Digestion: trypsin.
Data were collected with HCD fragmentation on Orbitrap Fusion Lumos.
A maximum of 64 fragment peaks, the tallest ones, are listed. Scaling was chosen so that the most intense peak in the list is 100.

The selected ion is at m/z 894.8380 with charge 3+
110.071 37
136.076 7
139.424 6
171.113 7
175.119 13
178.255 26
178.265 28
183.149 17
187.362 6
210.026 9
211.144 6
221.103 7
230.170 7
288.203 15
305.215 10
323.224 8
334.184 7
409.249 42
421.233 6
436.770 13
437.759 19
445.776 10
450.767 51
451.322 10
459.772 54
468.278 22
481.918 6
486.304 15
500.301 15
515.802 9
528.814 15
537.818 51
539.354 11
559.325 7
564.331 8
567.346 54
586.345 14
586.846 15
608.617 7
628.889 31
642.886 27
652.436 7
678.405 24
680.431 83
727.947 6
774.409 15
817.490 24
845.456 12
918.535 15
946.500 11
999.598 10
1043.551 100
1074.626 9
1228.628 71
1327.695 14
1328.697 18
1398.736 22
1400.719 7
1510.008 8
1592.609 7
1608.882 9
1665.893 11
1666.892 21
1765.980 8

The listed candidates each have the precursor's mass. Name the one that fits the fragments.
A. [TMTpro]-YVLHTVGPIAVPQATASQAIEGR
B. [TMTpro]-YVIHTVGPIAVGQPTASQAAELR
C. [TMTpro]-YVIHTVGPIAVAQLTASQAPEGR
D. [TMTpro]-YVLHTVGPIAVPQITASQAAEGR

Answer: B
Matched ions (b and y): 19 for A, 24 for B, 19 for C and 19 for D.

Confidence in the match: confident
Annotated peaks:
* 110.071 = imm(H)
* 136.076 = imm(Y)
* 171.113 = int AV
* 175.119 = y(1)
* 183.149 = int PI-CO
* 211.144 = int PI
* 288.203 = y(2)
* 305.215 = intact tag
* 409.249 = b(4)^2+
* 450.767 = b(5)-H2O^2+
* 459.772 = b(5)^2+
* 468.278 = b(1)
* 500.301 = b(6)-H2O^2+
* 528.814 = b(7)-H2O^2+
* 537.818 = b(7)^2+
* 539.354 = a(2)
* 559.325 = y(5)
* 567.346 = b(2)
* 586.345 = b(8)^2+
* 586.846 = b(8)^2+ 13C
* 642.886 = b(9)^2+
* 652.436 = a(3)
* 678.405 = b(10)^2+
* 680.431 = b(3)
* 774.409 = y(7)
* 817.490 = b(4)
* 845.456 = y(8)
* 918.535 = b(5)
* 946.500 = y(9)
* 999.598 = b(6)-H2O
* 1043.551 = y(10)
* 1074.626 = b(7)
* 1228.628 = y(12)
* 1327.695 = y(13)
* 1328.697 = y(13) 13C
* 1398.736 = y(14)
* 1608.882 = y(16)
* 1665.893 = y(17)
* 1666.892 = y(17) 13C